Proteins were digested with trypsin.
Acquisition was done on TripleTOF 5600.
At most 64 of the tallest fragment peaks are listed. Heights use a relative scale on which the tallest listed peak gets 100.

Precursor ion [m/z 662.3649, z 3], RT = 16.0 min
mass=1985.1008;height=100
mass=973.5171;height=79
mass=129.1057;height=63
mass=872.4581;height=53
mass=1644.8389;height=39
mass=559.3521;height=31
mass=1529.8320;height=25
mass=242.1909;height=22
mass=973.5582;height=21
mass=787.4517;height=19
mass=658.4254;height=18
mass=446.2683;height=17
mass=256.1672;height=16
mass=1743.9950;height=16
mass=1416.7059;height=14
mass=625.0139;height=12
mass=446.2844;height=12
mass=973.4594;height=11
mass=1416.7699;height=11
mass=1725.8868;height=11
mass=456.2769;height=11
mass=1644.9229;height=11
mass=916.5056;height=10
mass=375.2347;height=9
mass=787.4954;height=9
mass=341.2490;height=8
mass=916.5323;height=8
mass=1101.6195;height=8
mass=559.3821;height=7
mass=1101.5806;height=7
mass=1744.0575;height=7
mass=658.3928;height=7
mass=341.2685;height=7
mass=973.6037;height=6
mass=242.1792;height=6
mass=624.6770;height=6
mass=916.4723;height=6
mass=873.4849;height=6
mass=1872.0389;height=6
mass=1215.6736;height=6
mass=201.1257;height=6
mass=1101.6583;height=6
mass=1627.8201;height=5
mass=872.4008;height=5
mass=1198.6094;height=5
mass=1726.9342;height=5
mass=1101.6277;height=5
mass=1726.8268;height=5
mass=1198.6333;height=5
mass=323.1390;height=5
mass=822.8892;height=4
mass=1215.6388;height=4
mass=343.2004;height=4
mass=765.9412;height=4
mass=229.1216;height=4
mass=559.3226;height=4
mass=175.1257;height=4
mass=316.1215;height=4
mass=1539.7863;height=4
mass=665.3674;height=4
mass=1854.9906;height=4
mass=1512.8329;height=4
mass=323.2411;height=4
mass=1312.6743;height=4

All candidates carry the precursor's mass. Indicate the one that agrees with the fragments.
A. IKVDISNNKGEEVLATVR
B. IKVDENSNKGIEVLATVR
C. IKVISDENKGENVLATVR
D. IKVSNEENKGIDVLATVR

The answer is IKVDISNNKGEEVLATVR, option A.

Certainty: fairly high
Labelled peaks: y1 (175.1257) | y3 (375.2347) | y4 (446.2683) | y5 (559.3521) | y6 (658.4254) | y7 (787.4517) | y8 (916.5056) | y9 (973.5171) | y10 (1101.6277) | y11 (1215.6736) | y12^2+ (665.3674) | y13 (1416.7699) | y14 (1529.8320) | y15 (1644.8389) | y16^2+ (872.4581) | y17 (1872.0389) | y17^3+ (624.6770) | b2 (242.1909) | b3 (341.2490) | b4 (456.2769) | b11 (1198.6333) | b14 (1539.7863) | y12-17 (1312.6743) | y14-17 (1512.8329) | y15-17 (1627.8201) | y16-18 (1725.8868) | y16-17 (1726.9342) | y17-17 (1854.9906) | b3-18 (323.2411) | precursor (1985.1008) | internal-IS (201.1257) | internal-DI (229.1216) | internal-SNN (316.1215) | internal-KVD (343.2004) | y17^3+ isotope (625.0139)